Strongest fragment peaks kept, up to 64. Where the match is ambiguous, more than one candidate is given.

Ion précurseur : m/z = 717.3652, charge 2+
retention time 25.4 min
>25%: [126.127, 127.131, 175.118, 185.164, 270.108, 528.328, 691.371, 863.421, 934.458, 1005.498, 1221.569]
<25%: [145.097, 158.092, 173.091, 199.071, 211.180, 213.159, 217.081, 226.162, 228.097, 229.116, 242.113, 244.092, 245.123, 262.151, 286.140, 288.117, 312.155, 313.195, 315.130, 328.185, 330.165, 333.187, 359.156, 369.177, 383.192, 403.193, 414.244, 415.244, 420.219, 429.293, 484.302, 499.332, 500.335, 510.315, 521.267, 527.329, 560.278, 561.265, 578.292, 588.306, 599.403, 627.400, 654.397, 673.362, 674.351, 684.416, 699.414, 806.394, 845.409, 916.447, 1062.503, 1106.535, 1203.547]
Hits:
1. VIDTAAGDLGTSASR (secure)
Modifications: none | Formula: C58H100N18O24 | Calculated mass: 1432.7158 Da | Matched intensity: 66% | Cleavages seen: 13 of 14
Fragment matches: 145.097 (int(TA-CO)), 158.092 (y1-NH3), 173.091 (int(TA)), 175.118 (y1), 185.164 (a2), 199.071 (int(DT-H2O)), 213.159 (b2), 217.081 (int(DT)), 229.116 (int(ID)), 244.092 (int(AGD)), 245.123 (y2-NH3), 262.151 (y2), 270.108 (int(DTA-H2O)), 286.140 (int(GDL)), 288.117 (int(DTA)), 312.155 (int(IDT-H2O)), 315.130 (int(AAGD)), 328.185 (b3), 330.165 (int(IDT)), 333.187 (y3), 359.156 (int(DTAA)), 403.193 (y4-NH3), 420.219 (y4), 521.267 (y5), 560.278 (y6-H2O), 561.265 (y6-NH3), 578.292 (y6), 673.362 (y7-H2O), 674.351 (y7-NH3), 691.371 (y7), 806.394 (y8), 845.409 (y9-H2O), 863.421 (y9), 916.447 (y10-H2O), 934.458 (y10), 1005.498 (y11), 1106.535 (y12), 1203.547 (y13-H2O), 1221.569 (y13)

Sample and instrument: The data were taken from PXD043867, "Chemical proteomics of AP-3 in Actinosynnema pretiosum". This sample is of Actinosynnema pretiosum origin. Conditions of this sample: strain: ATCC 31280; material: mycelium cell lysate; genotype: wild type; extract: photoaffinity probe pull-down, streptavidin enrichment; tmt mix: dead-YNE control probe (126) and QG-YNE AP-3 probe (127). Protein digestion was performed with trypsin. Fragmentation was carried out by HCD, with Orbitrap Fusion Lumos as the instrument.